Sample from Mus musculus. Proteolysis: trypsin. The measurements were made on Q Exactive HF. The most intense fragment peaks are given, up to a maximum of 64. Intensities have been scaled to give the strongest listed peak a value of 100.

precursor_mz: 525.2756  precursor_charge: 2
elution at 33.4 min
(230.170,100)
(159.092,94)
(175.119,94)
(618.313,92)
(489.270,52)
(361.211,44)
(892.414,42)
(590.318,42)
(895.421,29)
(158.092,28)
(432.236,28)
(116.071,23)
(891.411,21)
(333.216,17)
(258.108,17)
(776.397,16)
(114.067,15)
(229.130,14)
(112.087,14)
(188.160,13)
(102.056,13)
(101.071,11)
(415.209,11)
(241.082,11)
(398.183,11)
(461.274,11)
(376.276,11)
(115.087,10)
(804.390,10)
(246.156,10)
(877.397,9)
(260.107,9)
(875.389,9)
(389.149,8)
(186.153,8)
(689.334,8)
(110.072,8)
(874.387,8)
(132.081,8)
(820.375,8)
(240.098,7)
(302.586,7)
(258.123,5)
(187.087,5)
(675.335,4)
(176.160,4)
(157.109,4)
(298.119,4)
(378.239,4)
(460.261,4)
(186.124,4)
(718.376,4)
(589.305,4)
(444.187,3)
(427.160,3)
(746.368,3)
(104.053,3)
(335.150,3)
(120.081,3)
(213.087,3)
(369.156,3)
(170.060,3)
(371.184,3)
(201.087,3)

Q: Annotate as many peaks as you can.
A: 175.12 -> y1 +R, 246.16 -> y2 +A, 689.33 -> y7, 361.21 -> b1 +(tmt)-M, 489.27 -> b3 +AG, 804.39 -> b6 +AM(ox)P, 157.11 -> y1-H2O, 158.09 -> y1-NH3, 229.13 -> y2-NH3, 333.22 -> a1, 461.27 -> a3, 776.40 -> a6, 104.05 -> imm. M, 112.09 -> imm. R-NH3, 230.17 -> tag ion

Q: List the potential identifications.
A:
#1 (tmt)-MAGAM(ox)PAR (0.95)

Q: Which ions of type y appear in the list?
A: y1, y2 and y7.